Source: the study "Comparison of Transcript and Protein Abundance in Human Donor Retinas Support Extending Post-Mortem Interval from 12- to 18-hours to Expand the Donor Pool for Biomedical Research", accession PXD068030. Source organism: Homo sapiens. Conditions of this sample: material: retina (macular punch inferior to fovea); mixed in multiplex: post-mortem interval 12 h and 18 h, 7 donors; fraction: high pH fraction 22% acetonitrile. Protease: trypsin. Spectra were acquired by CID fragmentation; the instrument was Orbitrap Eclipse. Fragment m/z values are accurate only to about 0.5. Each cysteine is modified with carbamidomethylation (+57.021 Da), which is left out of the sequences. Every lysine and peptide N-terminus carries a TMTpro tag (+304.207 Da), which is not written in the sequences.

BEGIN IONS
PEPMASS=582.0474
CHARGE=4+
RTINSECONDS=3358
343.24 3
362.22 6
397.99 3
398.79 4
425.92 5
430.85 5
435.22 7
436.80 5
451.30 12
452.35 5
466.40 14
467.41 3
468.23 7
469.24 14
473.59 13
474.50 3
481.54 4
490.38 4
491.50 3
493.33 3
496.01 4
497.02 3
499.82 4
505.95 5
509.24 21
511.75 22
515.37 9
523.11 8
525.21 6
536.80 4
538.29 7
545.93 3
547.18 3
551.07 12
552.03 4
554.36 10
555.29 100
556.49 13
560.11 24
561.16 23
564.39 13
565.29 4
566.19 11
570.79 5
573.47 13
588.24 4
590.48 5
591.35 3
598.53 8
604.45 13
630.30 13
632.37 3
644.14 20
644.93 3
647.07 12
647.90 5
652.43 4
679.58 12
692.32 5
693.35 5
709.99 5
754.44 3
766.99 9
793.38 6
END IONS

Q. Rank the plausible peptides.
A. REPFFHGQDNYDQLVR (confident)

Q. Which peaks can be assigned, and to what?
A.
b6++ or b11-H2O+++	560.11
y8++ or b10+++	511.75
y5+	630.30
y10++ or b12+++	604.45
b11+++	566.19
b10++	766.99
y4+	515.37
y6+	793.38
b2+	590.48